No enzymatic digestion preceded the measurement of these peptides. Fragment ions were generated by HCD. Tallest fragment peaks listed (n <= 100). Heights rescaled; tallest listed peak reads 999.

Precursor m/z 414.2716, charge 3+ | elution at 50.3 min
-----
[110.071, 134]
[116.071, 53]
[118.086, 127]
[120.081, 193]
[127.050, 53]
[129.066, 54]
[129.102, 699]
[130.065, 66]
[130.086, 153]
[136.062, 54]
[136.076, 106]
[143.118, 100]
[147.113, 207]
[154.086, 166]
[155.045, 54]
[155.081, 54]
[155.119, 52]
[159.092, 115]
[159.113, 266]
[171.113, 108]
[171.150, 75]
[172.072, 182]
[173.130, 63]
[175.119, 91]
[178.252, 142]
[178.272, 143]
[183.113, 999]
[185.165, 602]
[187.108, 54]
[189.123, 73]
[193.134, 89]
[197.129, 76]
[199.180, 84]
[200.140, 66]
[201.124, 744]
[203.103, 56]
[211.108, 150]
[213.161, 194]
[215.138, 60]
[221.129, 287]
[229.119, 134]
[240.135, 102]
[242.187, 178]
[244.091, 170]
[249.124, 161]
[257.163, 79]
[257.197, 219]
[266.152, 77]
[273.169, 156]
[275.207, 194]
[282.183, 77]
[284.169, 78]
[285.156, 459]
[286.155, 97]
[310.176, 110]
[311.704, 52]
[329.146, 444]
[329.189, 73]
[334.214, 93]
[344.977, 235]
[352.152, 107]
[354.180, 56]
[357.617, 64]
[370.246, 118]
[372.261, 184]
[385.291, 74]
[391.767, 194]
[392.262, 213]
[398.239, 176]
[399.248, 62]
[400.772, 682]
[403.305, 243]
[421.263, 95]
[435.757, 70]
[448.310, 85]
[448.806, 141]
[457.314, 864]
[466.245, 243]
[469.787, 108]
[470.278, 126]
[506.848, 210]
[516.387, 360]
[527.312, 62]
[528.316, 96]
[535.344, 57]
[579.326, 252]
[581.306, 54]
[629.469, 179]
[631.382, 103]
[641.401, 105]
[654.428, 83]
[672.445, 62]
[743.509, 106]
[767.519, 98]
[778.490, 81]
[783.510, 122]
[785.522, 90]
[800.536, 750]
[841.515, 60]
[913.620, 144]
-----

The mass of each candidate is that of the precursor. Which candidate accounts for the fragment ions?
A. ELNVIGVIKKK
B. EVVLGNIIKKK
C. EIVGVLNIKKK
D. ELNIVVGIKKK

Option B, EVVLGNIIKKK.

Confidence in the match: very high
Assigned peaks: {"147.113": "y1", "275.207": "y2", "403.305": "y3", "516.387": "y4", "629.469": "y5", "743.509": "y6", "372.261": "y6²⁺", "800.536": "y7", "400.772": "y7²⁺", "913.620": "y8", "457.314": "y8²⁺", "506.848": "y9²⁺", "229.119": "b2", "129.102": "y1-H2O", "130.086": "y1-NH3", "257.197": "y2-H2O", "385.291": "y3-H2O", "783.510": "y7-NH3", "392.262": "y7-NH3²⁺", "211.108": "b2-H2O", "310.176": "b3-H2O", "201.124": "a2", "285.156": "LGN internal", "398.239": "LGNI internal"}